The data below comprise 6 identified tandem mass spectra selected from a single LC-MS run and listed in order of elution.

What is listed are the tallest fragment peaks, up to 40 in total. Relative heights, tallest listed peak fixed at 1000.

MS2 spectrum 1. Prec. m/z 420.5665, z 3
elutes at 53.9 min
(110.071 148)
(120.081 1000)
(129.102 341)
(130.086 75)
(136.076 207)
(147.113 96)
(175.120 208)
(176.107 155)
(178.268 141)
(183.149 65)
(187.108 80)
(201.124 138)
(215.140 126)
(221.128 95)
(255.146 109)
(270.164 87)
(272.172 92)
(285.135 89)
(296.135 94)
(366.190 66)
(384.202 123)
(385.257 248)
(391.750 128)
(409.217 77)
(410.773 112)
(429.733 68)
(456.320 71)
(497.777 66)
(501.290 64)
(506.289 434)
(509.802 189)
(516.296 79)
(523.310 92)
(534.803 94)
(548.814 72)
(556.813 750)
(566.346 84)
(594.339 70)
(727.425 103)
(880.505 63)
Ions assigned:
  175.120 y1
  272.172 y2
  385.257 y3
  391.750 y6++
  506.289 y8++
  556.813 y9++
  255.146 y2-NH3
  880.505 y7-NH3
  497.777 y8-NH3++
  221.128 a2
  120.081 immonium F
ID: FTNDRLQLPR
Chance of being right: 99%
Could also be: none
Modifications: none
Elemental formula: C55H90N18O16
Theoretical neutral mass: 1258.6782 Da
Error: -0.4 ppm
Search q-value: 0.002
Observed mass: 1258.678 Da
Order taken from the database: N3-D4, R5-Q7

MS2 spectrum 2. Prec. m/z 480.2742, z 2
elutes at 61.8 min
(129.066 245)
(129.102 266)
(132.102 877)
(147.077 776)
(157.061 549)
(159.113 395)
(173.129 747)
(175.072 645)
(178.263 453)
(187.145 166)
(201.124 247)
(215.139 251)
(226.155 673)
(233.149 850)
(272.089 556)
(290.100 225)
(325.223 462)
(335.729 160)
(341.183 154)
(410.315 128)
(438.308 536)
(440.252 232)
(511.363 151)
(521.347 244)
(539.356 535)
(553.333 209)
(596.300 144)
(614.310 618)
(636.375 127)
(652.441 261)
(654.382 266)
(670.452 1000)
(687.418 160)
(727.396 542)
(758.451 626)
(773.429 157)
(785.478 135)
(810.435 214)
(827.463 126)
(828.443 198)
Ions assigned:
  132.102 y1
  233.149 y2
  670.452 y6
  335.729 y6++
  785.478 y7
  175.072 b2
  290.100 b3
  614.310 b6
  727.396 b7
  828.443 b8
  215.139 y2-H2O
  652.441 y6-H2O
  157.061 b2-H2O
  272.089 b3-H2O
  596.300 b6-H2O
  810.435 b8-H2O
  147.077 a2
  226.155 int. PK
  325.223 int. PKV
  341.183 int. DPK
  438.308 int. PKVL
  440.252 int. DPKV
  539.356 int. PKVLT
ID: SSDPKVLTL
Chance of being right: 99%
Could also be: none
Modifications: none
Elemental formula: C42H74N10O15
Theoretical neutral mass: 958.5335 Da
Error: +0.3 ppm
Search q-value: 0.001
Observed mass: 958.534 Da
Order taken from the database: P4-V6

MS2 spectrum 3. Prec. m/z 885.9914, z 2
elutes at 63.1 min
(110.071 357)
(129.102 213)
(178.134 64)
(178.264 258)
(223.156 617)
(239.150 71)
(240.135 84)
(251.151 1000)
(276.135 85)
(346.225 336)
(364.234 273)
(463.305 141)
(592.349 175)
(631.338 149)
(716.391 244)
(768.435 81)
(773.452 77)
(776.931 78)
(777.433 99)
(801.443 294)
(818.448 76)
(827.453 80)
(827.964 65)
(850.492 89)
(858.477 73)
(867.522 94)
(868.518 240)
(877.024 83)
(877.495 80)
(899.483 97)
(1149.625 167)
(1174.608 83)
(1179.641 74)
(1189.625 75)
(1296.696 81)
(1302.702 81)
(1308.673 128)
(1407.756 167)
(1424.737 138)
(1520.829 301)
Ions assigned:
  1179.641 y10
  1308.673 y11
  1407.756 y12
  1520.829 y13
  251.151 b2
  364.234 b3
  463.305 b4
  592.349 b5
  1149.625 b10
  1296.696 b11
  1424.737 b12
  776.931 b13++
  827.453 b14++
  346.225 b3-H2O
  818.448 b14-H2O++
  223.156 a2
  276.135 int. FQ
  110.071 immonium H
  777.433 b13++ 13C
ID: HLLVESKNLDFQKTV
Chance of being right: 99%
Could also be: none
Modifications: none
Elemental formula: C80H131N21O24
Theoretical neutral mass: 1769.9676 Da
Error: +0.4 ppm
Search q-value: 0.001
Observed mass: 1769.968 Da
Order taken from the database: H1-L2, S6-D10

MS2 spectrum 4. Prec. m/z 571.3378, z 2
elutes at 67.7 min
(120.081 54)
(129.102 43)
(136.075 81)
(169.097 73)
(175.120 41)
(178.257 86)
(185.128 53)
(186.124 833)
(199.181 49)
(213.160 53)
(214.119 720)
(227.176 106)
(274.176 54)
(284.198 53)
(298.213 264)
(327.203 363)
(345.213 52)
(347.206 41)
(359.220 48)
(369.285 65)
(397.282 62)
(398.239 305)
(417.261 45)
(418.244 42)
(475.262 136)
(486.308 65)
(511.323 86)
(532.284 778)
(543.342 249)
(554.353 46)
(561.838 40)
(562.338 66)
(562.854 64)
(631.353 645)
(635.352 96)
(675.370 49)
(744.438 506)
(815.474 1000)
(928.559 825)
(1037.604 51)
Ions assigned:
  175.120 y1
  347.206 y3
  418.244 y4
  475.262 y5
  532.284 y6
  631.353 y7
  744.438 y8
  815.474 y9
  928.559 y10
  214.119 b2
  327.203 b3
  398.239 b4
  511.323 b5
  186.124 a2
  562.338 prec-H2O++
  185.128 int. IA
  213.160 int. VI
  284.198 int. VIA
  298.213 int. IAL
  397.282 int. VIAL
ID: NVIALVGGATAR
Chance of being right: 99%
Could also be: none
Modifications: none
Elemental formula: C49H88N16O15
Theoretical neutral mass: 1140.6615 Da
Error: -0.4 ppm
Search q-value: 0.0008
Observed mass: 1140.661 Da
Order taken from the database: N1-V2, T10-A11

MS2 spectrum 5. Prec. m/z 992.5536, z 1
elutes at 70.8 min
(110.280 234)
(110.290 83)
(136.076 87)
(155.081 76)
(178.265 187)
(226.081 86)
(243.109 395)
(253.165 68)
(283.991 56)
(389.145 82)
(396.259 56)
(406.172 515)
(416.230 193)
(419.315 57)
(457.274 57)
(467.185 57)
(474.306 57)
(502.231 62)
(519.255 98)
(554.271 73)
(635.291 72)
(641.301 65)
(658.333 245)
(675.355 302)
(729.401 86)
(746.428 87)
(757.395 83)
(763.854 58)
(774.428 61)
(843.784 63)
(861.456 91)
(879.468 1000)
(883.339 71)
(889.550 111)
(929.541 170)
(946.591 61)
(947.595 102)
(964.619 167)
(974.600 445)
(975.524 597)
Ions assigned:
  474.306 y4
  243.109 b2
  406.172 b3
  519.255 b4
  675.355 b5
  774.428 b6
  861.456 b7
  457.274 y4-NH3
  502.231 b4-NH3
  658.333 b5-NH3
  757.395 b6-NH3
  746.428 a6
  975.524 prec-NH3
  136.076 immonium Y
ID: NQYLRVSL
Chance of being right: 99%
Could also be: none
Modifications: none
Elemental formula: C44H73N13O13
Theoretical neutral mass: 991.5451 Da
Error: +1.3 ppm
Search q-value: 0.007
Observed mass: 991.546 Da
Order taken from the database: N1-Q2

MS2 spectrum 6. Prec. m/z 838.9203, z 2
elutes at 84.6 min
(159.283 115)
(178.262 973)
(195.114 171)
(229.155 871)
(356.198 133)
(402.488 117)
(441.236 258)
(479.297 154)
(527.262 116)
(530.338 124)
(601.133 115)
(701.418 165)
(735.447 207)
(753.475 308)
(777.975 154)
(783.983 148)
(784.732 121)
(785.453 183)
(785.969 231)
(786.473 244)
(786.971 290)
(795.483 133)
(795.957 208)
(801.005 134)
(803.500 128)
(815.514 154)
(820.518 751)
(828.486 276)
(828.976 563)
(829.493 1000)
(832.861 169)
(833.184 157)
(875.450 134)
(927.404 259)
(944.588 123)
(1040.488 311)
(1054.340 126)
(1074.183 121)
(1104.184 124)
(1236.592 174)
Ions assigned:
  229.155 y2
  441.236 y4
  927.404 b8
  1040.488 b9
ID: TQIHSDMNLPVPDPI
Chance of being right: 90%
Could also be: none
Modifications: none
Elemental formula: C73H117N19O24S
Theoretical neutral mass: 1675.8240 Da
Error: +1.2 ppm
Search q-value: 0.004
Observed mass: 1675.826 Da
Order taken from the database: T1-N8, P10-V11, P12-D13, P14-I15

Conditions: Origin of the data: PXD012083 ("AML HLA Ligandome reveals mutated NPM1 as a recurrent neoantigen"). Organism of origin: Homo sapiens. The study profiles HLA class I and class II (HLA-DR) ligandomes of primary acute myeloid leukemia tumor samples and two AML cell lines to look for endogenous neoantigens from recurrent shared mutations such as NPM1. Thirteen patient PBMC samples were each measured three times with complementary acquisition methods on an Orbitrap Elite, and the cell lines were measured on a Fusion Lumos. Prep note: protease digestion skipped. MS/MS fragmentation: HCD.